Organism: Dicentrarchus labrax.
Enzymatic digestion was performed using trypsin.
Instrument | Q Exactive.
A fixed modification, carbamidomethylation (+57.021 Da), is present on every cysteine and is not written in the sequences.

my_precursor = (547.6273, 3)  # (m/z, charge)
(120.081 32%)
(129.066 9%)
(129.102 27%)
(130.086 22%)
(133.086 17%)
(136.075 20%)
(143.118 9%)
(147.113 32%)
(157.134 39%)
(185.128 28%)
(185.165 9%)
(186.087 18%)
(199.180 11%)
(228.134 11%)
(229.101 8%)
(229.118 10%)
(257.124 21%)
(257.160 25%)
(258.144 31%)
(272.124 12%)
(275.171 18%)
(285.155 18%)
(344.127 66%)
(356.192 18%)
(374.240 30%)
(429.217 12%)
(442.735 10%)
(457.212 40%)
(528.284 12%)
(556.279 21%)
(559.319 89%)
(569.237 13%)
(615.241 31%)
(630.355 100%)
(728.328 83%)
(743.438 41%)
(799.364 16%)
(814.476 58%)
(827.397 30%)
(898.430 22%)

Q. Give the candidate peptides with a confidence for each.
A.
1) VGDPMDLVALAGQVQK, probability 0.99

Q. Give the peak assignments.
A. internal-AG 129.066, a2 129.102, y1-NH3 130.086, y1 147.113, internal-AL-CO 157.134, internal-AL 185.128, internal-GQ 186.087, internal-QV 228.134, internal-PM 229.101, internal-DL 229.118, internal-AGQ 257.124, y2-H2O 257.160, y2-NH3 258.144, b3 272.124, y2 275.171, internal-GQV 285.155, internal-DPM 344.127, internal-QVQ 356.192, y3 374.240, internal-PMDL 457.212, internal-PMDLV 556.279, y5 559.319, b6 615.241, y6 630.355, b7 728.328, y7 743.438, y8 814.476, b8 827.397, b9 898.430

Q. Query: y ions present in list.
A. y1, y2, y3, y5, y6, y7 and y8.

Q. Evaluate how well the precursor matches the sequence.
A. Calculation gives m/z 547.6274, hence an error of -0.2 ppm.

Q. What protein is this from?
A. Chromosome 1 open reading frame 50 (cunh1orf50, E6ZGA2), residues 40 to 55.